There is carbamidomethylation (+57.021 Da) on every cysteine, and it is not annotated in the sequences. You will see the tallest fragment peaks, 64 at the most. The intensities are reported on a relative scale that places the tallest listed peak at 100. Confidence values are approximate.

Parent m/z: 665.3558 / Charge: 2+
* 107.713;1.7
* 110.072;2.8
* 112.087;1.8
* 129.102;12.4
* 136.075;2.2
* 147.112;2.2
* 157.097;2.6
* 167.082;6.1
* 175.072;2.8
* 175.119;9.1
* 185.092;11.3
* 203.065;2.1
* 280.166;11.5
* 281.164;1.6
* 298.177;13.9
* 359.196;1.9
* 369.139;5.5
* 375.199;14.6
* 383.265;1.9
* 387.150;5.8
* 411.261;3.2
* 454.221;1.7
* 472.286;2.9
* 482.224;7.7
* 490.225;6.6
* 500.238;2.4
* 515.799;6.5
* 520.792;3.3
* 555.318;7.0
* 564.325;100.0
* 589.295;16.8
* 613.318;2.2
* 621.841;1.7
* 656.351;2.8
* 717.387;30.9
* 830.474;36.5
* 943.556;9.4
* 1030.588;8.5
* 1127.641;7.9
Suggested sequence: SDPSIIKVDAER (firm, 99%)
Mods: none | Theoretical neutral mass: 1328.6936 Da | Error: +2.6 ppm | Explained intensity: 92% | Organism: Frankia alni | Neutral mass: 1328.697 Da | Residues the ladder does not order: A10-E11
Peak annotations:
  175.119 y1 +R
  375.199 y3 +AE
  490.225 y4 +D
  589.295 y5 +V
  717.387 y6 +K
  359.196 y6++
  830.474 y7 +I
  943.556 y8 +I
  472.286 y8++
  1030.588 y9 +S
  515.799 y9++
  1127.641 y10 +P
  564.325 y10++
  621.841 y11++ +D
  203.065 b2 +SD
  387.150 b4 +PS
  500.238 b5 +I
  613.318 b6 +I
  555.318 y10-H2O++
  369.139 b4-H2O
  482.224 b5-H2O
  175.072 a2
  656.351 prec-H2O++
  157.097 PS-CO internal
  167.082 PS-H2O internal
  185.092 PS internal
  280.166 PSI-H2O internal
  298.177 PSI internal
  411.261 PSII internal
  112.087 immonium R-NH3

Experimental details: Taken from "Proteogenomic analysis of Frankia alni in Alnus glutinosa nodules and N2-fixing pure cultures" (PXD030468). This one is from Frankia alni. Conditions of this sample: strain: ACN14a. Digest: trypsin. The measurements were made on Q Exactive HF.